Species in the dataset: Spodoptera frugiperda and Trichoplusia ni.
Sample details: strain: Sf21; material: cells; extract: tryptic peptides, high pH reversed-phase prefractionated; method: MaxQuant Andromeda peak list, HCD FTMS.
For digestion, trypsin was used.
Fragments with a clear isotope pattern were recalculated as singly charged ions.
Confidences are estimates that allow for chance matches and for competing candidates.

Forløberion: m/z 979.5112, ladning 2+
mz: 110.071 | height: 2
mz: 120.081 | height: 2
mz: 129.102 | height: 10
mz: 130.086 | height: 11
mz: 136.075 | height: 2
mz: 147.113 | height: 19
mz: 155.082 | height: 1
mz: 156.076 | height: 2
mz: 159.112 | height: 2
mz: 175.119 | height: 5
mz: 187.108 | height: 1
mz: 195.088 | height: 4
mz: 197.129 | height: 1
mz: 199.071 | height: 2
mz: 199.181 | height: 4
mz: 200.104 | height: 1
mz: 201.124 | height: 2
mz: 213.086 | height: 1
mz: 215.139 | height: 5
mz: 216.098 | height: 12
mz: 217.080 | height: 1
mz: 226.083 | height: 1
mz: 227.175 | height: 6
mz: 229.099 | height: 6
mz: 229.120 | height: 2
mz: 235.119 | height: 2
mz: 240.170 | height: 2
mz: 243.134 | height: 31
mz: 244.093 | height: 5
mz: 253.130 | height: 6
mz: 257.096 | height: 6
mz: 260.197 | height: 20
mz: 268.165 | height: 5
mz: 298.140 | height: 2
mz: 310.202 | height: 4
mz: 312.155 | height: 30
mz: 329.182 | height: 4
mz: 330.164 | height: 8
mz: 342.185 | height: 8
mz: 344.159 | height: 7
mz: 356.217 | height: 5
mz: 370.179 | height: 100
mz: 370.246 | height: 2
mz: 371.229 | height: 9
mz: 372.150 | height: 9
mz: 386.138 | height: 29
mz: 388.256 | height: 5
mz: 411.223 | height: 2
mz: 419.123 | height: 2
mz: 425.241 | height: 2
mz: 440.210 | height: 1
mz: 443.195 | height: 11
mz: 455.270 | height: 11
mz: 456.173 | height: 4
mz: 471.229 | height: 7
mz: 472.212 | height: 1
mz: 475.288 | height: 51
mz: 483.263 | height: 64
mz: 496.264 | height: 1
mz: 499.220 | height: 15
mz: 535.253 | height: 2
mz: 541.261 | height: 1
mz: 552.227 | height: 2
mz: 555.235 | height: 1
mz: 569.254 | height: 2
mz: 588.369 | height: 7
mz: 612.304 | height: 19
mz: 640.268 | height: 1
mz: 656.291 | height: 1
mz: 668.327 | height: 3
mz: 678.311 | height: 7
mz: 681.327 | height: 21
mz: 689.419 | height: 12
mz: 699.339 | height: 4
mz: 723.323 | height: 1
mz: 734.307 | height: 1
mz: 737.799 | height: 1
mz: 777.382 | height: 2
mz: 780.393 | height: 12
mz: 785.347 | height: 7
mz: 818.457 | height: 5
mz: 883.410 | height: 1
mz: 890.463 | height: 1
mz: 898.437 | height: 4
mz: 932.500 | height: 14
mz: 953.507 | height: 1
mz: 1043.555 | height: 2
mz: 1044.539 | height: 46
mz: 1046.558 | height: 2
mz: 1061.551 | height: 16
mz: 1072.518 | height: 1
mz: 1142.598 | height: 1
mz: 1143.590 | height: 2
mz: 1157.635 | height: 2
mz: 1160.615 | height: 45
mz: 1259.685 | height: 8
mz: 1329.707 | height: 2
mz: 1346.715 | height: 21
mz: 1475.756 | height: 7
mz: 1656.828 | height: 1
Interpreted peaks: 147.113 y1; 260.197 y2; 388.256 y3; 475.288 y4; 588.369 y5; 689.419 y6; 818.457 y7; 932.500 y8; 1061.551 y9; 1160.615 y10; 1259.685 y11; 1346.715 y12; 1475.756 y13; 257.096 b2; 370.179 b3; 483.263 b4; 612.304 b5; 699.339 b6; 129.102 y1-H2O; 130.086 y1-NH3; 370.246 y3-H2O; 371.229 y3-NH3; 1142.598 y10-H2O; 1143.590 y10-NH3; 681.327 b6-H2O; 780.393 b7-H2O; 229.099 a2; 342.185 a3; 455.270 a4; 159.112 int. SV-CO; 187.108 int. SV; 197.129 int. TI-H2O; 199.071 int. ES-H2O; 199.181 int. LL-CO; 201.124 int. IS; 215.139 int. TI; 216.098 int. SQ; 217.080 int. ES; 226.083 int. EN-H2O; 227.175 int. LL; 229.120 int. VE; 243.134 int. LE; 244.093 int. EN; 312.155 int. LES-H2O; 329.182 int. ISQ; 330.164 int. LES; 356.217 int. LLE
Top hit: C(pyrocam)LLLESVVENETISQIK
Estimated probability: 75%